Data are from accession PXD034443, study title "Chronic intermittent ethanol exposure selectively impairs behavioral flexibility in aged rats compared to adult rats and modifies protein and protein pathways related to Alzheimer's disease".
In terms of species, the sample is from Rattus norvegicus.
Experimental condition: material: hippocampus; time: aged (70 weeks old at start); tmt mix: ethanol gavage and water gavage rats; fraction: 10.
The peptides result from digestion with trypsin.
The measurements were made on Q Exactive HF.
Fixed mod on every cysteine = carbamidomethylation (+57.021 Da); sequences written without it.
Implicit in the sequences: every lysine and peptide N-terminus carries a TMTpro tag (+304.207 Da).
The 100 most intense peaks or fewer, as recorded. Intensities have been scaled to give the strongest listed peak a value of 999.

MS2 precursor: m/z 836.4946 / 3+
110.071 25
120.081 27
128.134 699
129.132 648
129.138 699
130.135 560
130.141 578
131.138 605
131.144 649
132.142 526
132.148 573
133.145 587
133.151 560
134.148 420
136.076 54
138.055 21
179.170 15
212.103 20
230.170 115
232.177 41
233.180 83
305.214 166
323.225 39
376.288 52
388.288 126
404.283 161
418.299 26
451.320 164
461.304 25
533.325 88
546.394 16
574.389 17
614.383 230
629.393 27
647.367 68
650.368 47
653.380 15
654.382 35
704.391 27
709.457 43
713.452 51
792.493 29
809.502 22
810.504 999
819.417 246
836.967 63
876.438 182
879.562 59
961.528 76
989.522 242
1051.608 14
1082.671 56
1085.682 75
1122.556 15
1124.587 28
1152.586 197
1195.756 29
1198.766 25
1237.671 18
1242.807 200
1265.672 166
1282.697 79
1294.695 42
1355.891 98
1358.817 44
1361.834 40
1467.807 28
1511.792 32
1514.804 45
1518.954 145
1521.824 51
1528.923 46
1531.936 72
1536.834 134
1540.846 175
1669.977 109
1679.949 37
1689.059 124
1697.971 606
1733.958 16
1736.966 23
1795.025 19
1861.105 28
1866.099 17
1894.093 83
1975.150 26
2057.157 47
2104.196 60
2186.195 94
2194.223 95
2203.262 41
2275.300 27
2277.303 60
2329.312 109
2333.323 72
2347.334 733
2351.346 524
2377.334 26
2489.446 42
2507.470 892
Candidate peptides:
#1 VENGDGIYLKPVYK: 99%
Calculated monoisotopic mass: 2506.4617 Da | Matched intensity: 78% | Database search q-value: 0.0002 | Protein's organism: Rattus norvegicus
Fragment assignments: 128.134 is reporter; 129.132 is reporter; 129.138 is reporter; 130.135 is reporter; 130.141 is reporter; 131.138 is reporter; 131.144 is reporter; 132.142 is reporter; 132.148 is reporter; 133.145 is reporter; 133.151 is reporter; 134.148 is reporter; 136.076 is Y immonium; 305.214 is tag ion; 376.288 is a1; 404.283 is b1; 451.320 is y1; 533.325 is b2; 546.394 is internal-LK; 614.383 is y2; 647.367 is b3; 704.391 is b4; 709.457 is internal-YLK; 713.452 is y3; 792.493 is y4-H2O; 810.504 is y4; 819.417 is b5; 876.438 is b6; 961.528 is a7; 989.522 is b7; 1124.587 is a8; 1152.586 is b8; 1237.671 is a9; 1242.807 is y5; 1265.672 is b9; 1355.891 is y6; 1518.954 is y7; 1669.977 is a10; 1679.949 is b10-H2O; 1689.059 is y9; 1697.971 is b10; 1795.025 is b11; 1861.105 is y11; 1866.099 is a12; 1894.093 is b12; 1975.150 is y12; 2057.157 is b13; 2104.196 is y13; 2507.470 is prec